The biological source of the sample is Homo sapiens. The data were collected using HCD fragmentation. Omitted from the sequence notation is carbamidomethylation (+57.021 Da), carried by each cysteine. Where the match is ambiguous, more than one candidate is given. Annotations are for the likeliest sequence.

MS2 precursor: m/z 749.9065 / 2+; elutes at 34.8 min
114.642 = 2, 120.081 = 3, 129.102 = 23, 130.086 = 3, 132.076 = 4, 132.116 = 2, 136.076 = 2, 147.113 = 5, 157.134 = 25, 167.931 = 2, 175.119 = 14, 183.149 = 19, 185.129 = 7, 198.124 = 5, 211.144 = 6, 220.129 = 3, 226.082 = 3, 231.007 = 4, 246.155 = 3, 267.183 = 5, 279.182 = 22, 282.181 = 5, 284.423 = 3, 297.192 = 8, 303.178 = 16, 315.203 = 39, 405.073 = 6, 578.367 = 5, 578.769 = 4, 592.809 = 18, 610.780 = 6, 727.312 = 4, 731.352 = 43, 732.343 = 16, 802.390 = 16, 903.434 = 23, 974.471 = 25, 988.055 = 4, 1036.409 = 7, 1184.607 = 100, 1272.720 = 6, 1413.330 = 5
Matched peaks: y(1) +R = 175.119, y(2) +Q = 303.178, y(6) = 731.352, y(7) +A = 802.390, y(8) +T = 903.434, y(9) +A = 974.471, y(11) +PL = 1184.607, y(11)(2+) = 592.809, b(3) +KSV = 315.203, b(2)-H2O = 198.124, b(3)-H2O = 297.192, b(6)-H2O = 578.367, int. LA-CO = 157.134, int. PL-CO = 183.149, int. LA = 185.129, int. PL = 211.144, int. PLA = 282.181
First choice: KSVPLATAPMAEQR
Posterior probability: 0.99
PTMs: none
Error: +0.7 ppm
Neutral mass: 1497.798 Da